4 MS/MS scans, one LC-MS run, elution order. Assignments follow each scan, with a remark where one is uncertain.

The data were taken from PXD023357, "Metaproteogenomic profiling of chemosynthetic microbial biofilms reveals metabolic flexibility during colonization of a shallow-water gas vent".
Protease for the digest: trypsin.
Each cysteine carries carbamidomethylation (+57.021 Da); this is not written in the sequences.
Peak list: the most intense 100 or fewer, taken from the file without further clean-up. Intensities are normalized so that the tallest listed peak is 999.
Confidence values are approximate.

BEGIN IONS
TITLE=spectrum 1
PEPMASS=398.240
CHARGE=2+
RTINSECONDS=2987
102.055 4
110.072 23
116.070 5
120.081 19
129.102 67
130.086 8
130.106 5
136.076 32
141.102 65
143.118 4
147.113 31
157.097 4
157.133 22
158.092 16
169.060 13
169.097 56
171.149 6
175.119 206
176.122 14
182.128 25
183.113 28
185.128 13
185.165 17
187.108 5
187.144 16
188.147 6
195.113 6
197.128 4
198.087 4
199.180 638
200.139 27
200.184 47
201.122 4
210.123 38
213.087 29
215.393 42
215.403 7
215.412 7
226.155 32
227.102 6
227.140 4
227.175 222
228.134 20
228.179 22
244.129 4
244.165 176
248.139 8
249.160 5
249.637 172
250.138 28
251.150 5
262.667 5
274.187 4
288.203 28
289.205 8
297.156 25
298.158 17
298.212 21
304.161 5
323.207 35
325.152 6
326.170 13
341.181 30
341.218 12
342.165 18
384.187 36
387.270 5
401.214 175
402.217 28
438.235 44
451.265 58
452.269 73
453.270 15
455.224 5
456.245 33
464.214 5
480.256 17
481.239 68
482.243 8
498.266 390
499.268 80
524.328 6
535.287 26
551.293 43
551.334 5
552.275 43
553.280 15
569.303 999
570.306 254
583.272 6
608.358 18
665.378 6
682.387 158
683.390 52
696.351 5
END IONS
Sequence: IIAPPER
Estimated confidence: moderate
Neutral mass: 794.465 Da
Annotation: y1 (175.119), y2 (304.161), y3 (401.214), y4 (498.266), y4++ (249.637), y5 (569.303), y6 (682.387), b2 (227.175), b3 (298.212), y1-NH3 (158.092), y3-NH3 (384.187), y4-H2O (480.256), y4-NH3 (481.239), y5-H2O (551.293), y5-NH3 (552.275), a2 (199.180), internal AP-CO (141.102), internal IA-CO (157.133), internal AP (169.097), internal IA (185.128), internal PP (195.113), internal PE (227.102), immonium E (102.055), y1 isotope (176.122), a2 isotope (200.184), b2 isotope (228.179), y4++ isotope (250.138), y3 isotope (402.217), y4-NH3 isotope (482.243), y4 isotope (499.268), y5-NH3 isotope (553.280), y5 isotope (570.306), y6 isotope (683.390)

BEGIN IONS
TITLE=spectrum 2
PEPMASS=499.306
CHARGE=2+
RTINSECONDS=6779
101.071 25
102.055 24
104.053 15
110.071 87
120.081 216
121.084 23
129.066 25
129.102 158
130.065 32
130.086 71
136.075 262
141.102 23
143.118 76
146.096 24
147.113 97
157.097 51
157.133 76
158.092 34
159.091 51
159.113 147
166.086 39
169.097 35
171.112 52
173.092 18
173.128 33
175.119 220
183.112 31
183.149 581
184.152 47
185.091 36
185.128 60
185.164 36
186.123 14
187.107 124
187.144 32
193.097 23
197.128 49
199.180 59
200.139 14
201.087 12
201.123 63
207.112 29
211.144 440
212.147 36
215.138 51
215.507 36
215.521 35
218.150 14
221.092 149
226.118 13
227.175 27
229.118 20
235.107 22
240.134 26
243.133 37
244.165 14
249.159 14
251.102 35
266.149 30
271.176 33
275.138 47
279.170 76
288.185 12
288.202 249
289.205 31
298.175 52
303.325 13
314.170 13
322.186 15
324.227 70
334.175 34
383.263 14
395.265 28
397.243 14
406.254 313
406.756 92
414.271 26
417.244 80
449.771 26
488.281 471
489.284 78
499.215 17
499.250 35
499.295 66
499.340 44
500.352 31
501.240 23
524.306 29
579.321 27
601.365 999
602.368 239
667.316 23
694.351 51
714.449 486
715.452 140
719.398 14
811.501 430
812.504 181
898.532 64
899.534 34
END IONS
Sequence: VSPLIAELR
Estimated confidence: very high
Molecular formula: C45H80N12O13
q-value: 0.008
Neutral mass: 996.597 Da
Annotation: y1 (175.119), y2 (288.202), y3 (417.244), y4 (488.281), y5 (601.365), y6 (714.449), y7 (811.501), y7++ (406.254), y8 (898.532), y8++ (449.771), b2 (187.107), b4 (397.243), y1-NH3 (158.092), y2-NH3 (271.176), b2-H2O (169.097), b3-H2O (266.149), a2 (159.113), internal SP-CO (157.097), internal IA-CO (157.133), internal AE-CO (173.092), internal PL-CO (183.149), internal SP (185.091), internal IA (185.128), internal LI-CO (199.180), internal AE (201.087), internal PL (211.144), internal EL-CO (215.138), internal LI (227.175), internal EL (243.133), internal SPL (298.175), internal IAE (314.170), internal PLI (324.227), internal PLIA (395.265), internal PLIAE (524.306), immonium E (102.055), internal PL-CO isotope (184.152), internal PL isotope (212.147), y2 isotope (289.205), y7++ isotope (406.756), y4 isotope (489.284), y5 isotope (602.368), y6 isotope (715.452), y7 isotope (812.504), y8 isotope (899.534)

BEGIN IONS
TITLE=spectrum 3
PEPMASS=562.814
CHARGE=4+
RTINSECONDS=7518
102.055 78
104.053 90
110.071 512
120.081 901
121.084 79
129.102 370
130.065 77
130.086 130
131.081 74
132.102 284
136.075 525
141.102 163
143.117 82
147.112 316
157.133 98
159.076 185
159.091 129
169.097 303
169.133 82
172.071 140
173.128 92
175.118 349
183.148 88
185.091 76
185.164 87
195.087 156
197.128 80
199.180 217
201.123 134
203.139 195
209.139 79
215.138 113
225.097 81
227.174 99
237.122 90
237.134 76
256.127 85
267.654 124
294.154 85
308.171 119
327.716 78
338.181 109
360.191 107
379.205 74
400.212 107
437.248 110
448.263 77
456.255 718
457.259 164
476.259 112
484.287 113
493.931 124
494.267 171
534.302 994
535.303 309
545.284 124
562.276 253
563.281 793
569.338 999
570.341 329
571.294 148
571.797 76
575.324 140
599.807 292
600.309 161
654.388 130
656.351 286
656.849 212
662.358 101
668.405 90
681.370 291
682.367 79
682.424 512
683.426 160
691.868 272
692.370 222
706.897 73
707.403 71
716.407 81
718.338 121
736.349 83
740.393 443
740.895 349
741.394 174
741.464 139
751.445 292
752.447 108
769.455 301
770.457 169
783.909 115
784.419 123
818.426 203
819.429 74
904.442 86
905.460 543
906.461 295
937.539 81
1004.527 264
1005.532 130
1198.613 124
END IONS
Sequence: no confident match
Neutral mass: 2247.227 Da

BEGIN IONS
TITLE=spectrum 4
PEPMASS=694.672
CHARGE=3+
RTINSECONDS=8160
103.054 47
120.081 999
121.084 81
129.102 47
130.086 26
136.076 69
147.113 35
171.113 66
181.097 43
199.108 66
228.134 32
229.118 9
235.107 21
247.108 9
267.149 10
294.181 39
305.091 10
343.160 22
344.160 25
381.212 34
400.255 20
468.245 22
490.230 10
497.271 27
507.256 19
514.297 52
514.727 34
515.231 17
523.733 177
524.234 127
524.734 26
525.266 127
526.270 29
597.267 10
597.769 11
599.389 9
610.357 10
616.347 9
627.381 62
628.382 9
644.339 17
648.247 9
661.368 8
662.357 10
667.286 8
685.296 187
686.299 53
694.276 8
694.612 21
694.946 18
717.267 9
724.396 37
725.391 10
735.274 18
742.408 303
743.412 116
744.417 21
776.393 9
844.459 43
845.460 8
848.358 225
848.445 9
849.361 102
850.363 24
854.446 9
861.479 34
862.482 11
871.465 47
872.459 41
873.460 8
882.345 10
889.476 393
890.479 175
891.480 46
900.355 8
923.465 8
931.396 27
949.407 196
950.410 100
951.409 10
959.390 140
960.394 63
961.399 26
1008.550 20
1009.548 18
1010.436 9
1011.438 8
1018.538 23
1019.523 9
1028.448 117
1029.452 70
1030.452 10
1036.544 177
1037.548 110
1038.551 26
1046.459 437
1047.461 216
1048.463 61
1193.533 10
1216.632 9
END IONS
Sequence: none found
Neutral mass: 2080.994 Da